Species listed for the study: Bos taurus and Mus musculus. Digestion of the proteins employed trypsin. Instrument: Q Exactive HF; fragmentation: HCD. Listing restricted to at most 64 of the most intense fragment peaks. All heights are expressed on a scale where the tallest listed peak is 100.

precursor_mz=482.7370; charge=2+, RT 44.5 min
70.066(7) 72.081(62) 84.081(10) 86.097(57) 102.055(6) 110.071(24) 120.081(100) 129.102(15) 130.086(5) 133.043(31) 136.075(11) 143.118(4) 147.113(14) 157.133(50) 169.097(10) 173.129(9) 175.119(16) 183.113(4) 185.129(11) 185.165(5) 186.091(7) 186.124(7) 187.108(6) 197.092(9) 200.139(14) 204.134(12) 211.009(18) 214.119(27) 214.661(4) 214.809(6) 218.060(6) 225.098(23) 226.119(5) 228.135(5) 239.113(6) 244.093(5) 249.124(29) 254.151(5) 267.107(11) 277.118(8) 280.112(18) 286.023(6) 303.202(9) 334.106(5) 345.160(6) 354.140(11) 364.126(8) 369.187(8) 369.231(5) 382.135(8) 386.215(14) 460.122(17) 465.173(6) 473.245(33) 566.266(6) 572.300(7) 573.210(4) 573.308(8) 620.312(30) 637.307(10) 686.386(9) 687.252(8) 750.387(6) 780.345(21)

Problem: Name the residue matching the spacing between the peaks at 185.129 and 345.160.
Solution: The gap equals 160.031 and corresponds to cysteine (C) with carbamidomethylation, which has a residue mass of 160.031.

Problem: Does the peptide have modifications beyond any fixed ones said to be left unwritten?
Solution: The answer is yes: carbamidomethylation on C3.

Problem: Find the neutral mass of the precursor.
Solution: By the relation M = (m/z − 1.00728) × 2, M is 963.459 Da.

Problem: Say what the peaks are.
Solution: imm. P = 70.066, imm. L/I = 86.097, imm. F = 120.081, imm. C(cam) = 133.043, a2 = 157.133, y1 = 175.119, b2 = 185.129, b3 = 345.160, y3-NH3 = 369.187, y3 = 386.215, y4 = 473.245, y5 = 620.312, y6 = 780.345

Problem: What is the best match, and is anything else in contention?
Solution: ALC(+57.02)FSPNR
Reliability: 0.98

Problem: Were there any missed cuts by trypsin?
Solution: No site was missed.

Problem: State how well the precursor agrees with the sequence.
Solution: Calculation gives m/z 482.7371, hence an error of -0.2 ppm.